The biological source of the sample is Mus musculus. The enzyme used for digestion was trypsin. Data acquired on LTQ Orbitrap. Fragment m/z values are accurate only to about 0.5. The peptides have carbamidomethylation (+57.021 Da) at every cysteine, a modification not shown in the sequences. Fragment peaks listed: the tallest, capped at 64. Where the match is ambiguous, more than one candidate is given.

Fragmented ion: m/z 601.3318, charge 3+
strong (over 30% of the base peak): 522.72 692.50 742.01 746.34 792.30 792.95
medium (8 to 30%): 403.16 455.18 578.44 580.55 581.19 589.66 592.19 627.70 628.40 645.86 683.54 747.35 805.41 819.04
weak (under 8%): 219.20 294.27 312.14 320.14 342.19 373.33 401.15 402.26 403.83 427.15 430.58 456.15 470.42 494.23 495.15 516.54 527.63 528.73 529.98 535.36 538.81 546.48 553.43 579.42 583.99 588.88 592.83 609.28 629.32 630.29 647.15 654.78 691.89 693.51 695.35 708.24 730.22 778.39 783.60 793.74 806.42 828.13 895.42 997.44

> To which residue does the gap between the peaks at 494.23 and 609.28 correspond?
The gap equals 115.05 and corresponds to aspartate (D), which has a residue mass of 115.03.

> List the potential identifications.
FATVEVTDK[+6.0201]PVDEALR[+6.0201] - 99%

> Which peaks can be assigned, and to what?
b2 (219.20); y2 (294.27); b3 (320.14); y7²⁺ (403.16); y8²⁺ (470.42); y4 (494.23); y4 M+1 (495.15); y10²⁺ (578.44); y5-NH3 (592.19); y5 (609.28); y11²⁺ (627.70); b12-H2O²⁺ (645.86); y12-H2O²⁺ (683.54); y12²⁺ (692.50); y13²⁺ (742.01); b14-H2O²⁺ or b14-NH3²⁺ (746.34); y14²⁺ (792.30); y7 (805.41); y7 M+1 (806.42); y15-H2O²⁺ (819.04); y15²⁺ (828.13); b9 (997.44)

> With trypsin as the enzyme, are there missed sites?
None.

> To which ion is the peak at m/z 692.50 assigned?
m/z: 692.50 | Ion: y12²⁺ | Description: the last 12 residues (EVTDKPVDEALR), charge 2+

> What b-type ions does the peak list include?
b2, b3 and b9.

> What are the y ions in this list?
y2, y4, y5, y7, y8, y10, y11, y12, y13, y14 and y15.